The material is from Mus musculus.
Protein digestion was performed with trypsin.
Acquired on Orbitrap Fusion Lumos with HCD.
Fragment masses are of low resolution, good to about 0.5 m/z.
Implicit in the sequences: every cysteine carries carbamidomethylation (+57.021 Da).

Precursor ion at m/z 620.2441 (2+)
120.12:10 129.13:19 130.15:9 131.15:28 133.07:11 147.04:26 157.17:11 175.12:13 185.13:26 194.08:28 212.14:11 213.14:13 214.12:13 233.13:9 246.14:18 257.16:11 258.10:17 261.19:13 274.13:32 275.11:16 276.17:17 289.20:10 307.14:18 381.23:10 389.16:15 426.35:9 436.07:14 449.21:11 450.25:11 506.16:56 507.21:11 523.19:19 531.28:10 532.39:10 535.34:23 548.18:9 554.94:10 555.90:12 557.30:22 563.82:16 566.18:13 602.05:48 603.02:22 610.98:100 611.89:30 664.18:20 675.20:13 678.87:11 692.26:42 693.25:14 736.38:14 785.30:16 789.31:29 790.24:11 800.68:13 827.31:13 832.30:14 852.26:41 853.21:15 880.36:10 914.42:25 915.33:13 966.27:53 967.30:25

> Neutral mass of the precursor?
Computed: 1238.474 Da. Method: (m/z − 1.00728) × 2.

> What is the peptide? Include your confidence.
{"LCNCWGCNR": "99%"}

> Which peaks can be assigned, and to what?
y1: 175.12
y2: 289.20
y3: 449.21
y4: 506.16
y5: 692.26
y6: 852.26
y7: 966.27
y8(2+): 563.82
b2: 274.13
b4: 548.18
y5-17: 675.20
a2: 246.14
precursor-18(2+): 610.98
y4 iso1: 507.21
y5 iso1: 693.25
y6 iso1: 853.21
y7 iso1: 967.30

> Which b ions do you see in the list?
b2 and b4.